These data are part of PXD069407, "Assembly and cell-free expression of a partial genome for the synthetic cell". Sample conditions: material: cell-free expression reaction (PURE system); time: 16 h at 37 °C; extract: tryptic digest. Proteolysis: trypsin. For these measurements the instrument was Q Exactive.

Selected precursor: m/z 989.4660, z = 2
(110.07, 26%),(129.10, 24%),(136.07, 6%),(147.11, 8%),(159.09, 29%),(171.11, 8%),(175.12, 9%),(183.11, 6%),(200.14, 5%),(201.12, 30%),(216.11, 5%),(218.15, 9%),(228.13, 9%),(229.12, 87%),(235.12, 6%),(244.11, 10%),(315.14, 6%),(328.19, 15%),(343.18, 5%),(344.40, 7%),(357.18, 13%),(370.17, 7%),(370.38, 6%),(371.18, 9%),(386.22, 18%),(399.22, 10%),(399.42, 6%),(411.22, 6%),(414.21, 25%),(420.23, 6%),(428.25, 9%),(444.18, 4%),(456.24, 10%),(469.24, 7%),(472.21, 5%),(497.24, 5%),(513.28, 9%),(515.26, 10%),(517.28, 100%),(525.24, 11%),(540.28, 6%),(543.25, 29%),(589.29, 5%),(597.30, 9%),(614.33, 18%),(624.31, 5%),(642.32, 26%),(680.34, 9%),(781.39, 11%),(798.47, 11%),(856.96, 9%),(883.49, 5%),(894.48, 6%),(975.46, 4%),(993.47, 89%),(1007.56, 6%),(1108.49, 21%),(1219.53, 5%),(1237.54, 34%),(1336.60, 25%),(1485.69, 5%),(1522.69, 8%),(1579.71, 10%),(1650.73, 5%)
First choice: VEVAGWVEDPDTYPMAAK (0.99)
Molecular formula: C89H132N20O29S; Precursor error: -0.8 ppm; Explained intensity: 75%; From protein: Asparagine--tRNA ligase (asnS, P58694); Position in protein: 97-114; Neutral mass: 1976.917 Da; Order not shown by the fragments: V1-E2, P10-D11, M15-A16
Fragment matches:
  517.28 y(5)
  993.47 y(9)
  229.12 b(2)
  1237.54 y(11)
  201.12 a(2)
  159.09 imm(W)
  642.32 b(6)
  414.21 VAGW internal
  1336.60 y(12)
  129.10 y(1)-H2O
  1108.49 y(10)
  614.33 a(6)
  328.19 b(3)
  357.18 EVAG internal
  781.39 y(7)
  456.24 b(5)
  1579.71 y(14)
  399.22 b(4)
  244.11 GW internal
  371.18 PMAA internal
  218.15 y(2)
  428.25 a(5)
  228.13 VAG internal
  680.34 y(6)
  147.11 y(1)
  171.11 VA internal
  1522.69 y(13)
  136.07 imm(Y)
  420.23 y(4)
  315.14 AGW internal
  1219.53 y(11)-H2O
  1650.73 y(15)
  200.14 y(2)-H2O
  472.21 GWVE internal
  343.18 GWV internal
  624.31 b(6)-H2O
  216.11 GW-CO internal
  975.46 y(9)-H2O